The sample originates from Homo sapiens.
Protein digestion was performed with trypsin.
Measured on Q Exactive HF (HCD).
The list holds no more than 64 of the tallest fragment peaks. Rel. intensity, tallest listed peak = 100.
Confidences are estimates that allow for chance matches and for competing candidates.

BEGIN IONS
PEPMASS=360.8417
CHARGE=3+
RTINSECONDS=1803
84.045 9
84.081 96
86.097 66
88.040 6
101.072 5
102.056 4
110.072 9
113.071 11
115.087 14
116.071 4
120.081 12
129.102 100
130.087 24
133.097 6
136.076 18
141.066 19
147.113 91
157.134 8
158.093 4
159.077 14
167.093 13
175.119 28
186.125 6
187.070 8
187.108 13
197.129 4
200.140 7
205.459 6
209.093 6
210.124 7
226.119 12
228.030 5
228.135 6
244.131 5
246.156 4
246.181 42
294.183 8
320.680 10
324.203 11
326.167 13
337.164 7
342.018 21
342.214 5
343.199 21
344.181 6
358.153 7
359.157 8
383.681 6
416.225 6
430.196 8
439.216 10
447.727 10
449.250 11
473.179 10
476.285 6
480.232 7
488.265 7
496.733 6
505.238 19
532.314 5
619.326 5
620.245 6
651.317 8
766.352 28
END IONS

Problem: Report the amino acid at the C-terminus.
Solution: Lysine, written K.

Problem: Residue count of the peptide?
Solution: The peptide has 8 residues.

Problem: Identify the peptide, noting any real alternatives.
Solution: ADKDYH[Carbamidomethyl]FK, strong

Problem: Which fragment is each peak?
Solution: [(84.081, "immonium K-NH3"), (88.040, "immonium D"), (110.072, "immonium H"), (120.081, "immonium F"), (129.102, "y_1-H2O"), (130.087, "y_1-NH3"), (136.076, "immonium Y"), (147.113, "y_1"), (159.077, "a_2"), (187.070, "b_2"), (294.183, "y_2"), (326.167, "y_4(2+)"), (337.164, "y_7(3+)"), (359.157, "int DKD"), (383.681, "y_5(2+)"), (430.196, "b_4"), (439.216, "y_6-NH3(2+)"), (447.727, "y_6(2+)"), (473.179, "int DYH[Carbamidomethyl]"), (488.265, "y_3"), (496.733, "y_7-NH3(2+)"), (505.238, "y_7(2+)"), (620.245, "int DYH[Carbamidomethyl]F"), (651.317, "y_4"), (766.352, "y_5")]